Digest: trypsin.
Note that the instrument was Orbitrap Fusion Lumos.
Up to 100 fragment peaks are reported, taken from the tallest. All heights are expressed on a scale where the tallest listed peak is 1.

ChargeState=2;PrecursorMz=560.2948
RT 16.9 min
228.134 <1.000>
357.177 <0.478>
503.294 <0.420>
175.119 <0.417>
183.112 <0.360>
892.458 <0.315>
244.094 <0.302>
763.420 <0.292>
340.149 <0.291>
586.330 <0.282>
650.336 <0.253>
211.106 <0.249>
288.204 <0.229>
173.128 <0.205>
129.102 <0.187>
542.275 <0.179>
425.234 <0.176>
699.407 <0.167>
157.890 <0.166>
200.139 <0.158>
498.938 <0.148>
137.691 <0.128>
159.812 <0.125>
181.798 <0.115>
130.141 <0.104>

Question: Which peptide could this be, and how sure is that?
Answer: {"LNELM(ox)SQIR": "near certain, 99%"}

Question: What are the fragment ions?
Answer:
y1: 175.119
y2: 288.204
y4: 503.294
y5: 650.336
y6: 763.420
y7: 892.458
b2: 228.134
b3: 357.177
y5-64: 586.330
b2-17: 211.106
b3-17: 340.149
a2: 200.139
int. NE: 244.094

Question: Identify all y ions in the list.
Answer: y1, y2, y4, y5, y6 and y7.

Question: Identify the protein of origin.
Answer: 54 kDa nucleoporin (nup54.S, A0A8J1LKZ2), residues 513 to 521; it is shared, with other genes numbering 2.